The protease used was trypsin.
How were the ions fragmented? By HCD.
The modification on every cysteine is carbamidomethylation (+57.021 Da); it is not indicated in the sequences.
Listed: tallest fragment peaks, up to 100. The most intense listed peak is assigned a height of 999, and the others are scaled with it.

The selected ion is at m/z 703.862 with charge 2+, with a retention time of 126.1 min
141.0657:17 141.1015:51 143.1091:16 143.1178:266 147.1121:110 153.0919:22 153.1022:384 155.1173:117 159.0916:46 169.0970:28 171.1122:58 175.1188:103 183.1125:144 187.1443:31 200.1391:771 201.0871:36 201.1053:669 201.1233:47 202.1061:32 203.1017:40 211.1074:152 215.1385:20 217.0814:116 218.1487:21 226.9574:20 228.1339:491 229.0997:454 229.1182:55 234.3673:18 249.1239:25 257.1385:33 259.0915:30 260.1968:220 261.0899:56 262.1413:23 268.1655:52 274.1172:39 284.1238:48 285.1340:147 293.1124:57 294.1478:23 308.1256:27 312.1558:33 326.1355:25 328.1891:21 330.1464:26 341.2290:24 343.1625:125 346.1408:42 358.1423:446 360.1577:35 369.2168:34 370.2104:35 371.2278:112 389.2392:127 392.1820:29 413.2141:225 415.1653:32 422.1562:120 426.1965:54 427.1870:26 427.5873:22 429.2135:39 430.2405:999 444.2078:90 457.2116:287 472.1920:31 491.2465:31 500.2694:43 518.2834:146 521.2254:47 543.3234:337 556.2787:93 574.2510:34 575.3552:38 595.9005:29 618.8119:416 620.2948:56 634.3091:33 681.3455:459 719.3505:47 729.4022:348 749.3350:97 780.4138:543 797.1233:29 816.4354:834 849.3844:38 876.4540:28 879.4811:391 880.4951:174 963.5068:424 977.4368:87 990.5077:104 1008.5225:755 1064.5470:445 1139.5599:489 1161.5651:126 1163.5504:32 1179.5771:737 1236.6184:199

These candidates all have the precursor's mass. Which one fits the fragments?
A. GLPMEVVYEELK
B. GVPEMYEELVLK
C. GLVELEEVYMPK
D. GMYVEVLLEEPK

Answer: A

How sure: 90%
What each peak is: 147.1121 [y1]; 260.1968 [y2]; 389.2392 [y3]; 518.2834 [y4]; 681.3455 [y5]; 780.4138 [y6]; 879.4811 [y7]; 1008.5225 [y8]; 1139.5599 [y9]; 1236.6184 [y10]; 618.8119 [y10++]; 171.1122 [b2]; 268.1655 [b3]; 371.2278 [y3-H2O]; 500.2694 [y4-H2O]; 990.5077 [y8-H2O]; 153.1022 [b2-H2O]; 143.1178 [a2]; 328.1891 [int EVV]; 358.1423 [int PME]; 360.1577 [int MEV]; 392.1820 [int VYE]; 422.1562 [int YEE]; 457.2116 [int PMEV]; 491.2465 [int EVVY]; 521.2254 [int VYEE]; 556.2787 [int PMEVV]
Probably co-isolated: NLDTFSWLPASR, 2+, precursor 703.86. Ions: 175.1188 [y1]; 228.1339 [b2]; 343.1625 [b3]; 430.2405 [y4]; 444.2078 [b4]; 543.3234 [y5]; 729.4022 [y6]; 816.4354 [y7]; 963.5068 [y8]; 1064.5470 [y9]; 1179.5771 [y10]